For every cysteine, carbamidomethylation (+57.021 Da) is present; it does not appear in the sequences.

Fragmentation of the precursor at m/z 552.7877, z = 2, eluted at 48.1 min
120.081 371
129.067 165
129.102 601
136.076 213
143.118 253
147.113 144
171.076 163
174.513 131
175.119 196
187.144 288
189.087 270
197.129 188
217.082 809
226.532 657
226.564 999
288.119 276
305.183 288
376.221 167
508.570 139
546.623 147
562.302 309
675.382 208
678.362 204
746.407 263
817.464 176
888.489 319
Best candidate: TDAAALWATGK, probability 0.99
Modifications: none
Backbone bonds with an ion: 7 of 10
Precursor neutral mass: 1103.561 Da
Ions assigned:
mz,ion
217.08,b2
129.10,y1-H2O
888.49,y9
562.30,y5
305.18,y3
288.12,b3
189.09,a2
675.38,y6
817.46,y8
376.22,y4
147.11,y1

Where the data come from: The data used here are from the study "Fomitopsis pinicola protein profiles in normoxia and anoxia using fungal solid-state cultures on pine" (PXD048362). The specimen is from Fomitopsis pinicola. Proteolysis was carried out with trypsin. MS used: Orbitrap Exploris 480.